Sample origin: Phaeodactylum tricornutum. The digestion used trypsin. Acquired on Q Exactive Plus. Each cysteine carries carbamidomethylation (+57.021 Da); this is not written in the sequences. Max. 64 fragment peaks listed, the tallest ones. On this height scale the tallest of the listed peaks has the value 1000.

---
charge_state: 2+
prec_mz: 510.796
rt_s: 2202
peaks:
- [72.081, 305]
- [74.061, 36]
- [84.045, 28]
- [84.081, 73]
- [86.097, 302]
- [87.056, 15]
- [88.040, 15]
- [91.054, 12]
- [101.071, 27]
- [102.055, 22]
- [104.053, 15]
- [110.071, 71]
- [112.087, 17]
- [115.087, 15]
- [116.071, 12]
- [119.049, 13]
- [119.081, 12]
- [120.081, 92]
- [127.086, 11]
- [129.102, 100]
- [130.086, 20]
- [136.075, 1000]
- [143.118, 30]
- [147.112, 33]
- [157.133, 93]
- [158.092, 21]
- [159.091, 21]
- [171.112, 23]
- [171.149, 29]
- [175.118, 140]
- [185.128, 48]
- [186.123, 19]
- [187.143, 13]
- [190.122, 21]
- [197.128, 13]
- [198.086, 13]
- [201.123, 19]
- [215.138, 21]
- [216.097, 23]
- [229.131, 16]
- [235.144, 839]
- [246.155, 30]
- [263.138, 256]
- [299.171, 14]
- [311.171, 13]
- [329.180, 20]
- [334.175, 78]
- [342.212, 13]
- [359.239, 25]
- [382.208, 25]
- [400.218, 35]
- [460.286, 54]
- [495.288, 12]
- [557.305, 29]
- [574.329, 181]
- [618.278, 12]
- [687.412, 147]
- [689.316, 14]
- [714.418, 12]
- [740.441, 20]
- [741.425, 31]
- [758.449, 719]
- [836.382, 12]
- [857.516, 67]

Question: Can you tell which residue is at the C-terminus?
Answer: R, arginine.

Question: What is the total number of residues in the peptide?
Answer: Peptide length = 9 residues.

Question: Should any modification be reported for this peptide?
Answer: No modifications to list.

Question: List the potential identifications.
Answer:
1. YVALNTLAR (99%)

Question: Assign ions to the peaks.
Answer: 72.081 -> imm V | 74.061 -> imm T | 86.097 -> imm L/I | 87.056 -> imm N | 112.087 -> imm R-NH3 | 136.075 -> imm Y | 143.118 -> internal VA-CO | 157.133 -> internal AL-CO | 158.092 -> y1-NH3+ | 171.112 -> internal VA | 175.118 -> y1+ | 185.128 -> internal AL | 187.143 -> internal TL-CO | 197.128 -> internal TL-H2O | 198.086 -> internal NT-H2O | 215.138 -> internal TL | 216.097 -> internal NT | 229.131 -> y2-NH3+ | 235.144 -> a2+ | 246.155 -> y2+ | 263.138 -> b2+ | 299.171 -> internal ALN | 311.171 -> internal LNT-H2O | 329.180 -> internal LNT | 334.175 -> b3+ | 342.212 -> y3-NH3+ | 359.239 -> y3+ | 400.218 -> internal ALNT | 460.286 -> y4+ | 557.305 -> y5-NH3+ | 574.329 -> y5+ | 687.412 -> y6+ | 740.441 -> y7-H2O+ | 741.425 -> y7-NH3+ | 758.449 -> y7+ | 857.516 -> y8+

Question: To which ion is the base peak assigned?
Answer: m/z: 136.075 | Ion: imm Y | Description: the immonium ion of tyrosine

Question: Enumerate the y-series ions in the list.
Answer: y1, y2, y3, y4, y5, y6, y7 and y8.

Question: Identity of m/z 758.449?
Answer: At m/z 758.449 the ion is y7+, which denotes the last 7 residues (ALNTLAR), charge 1+.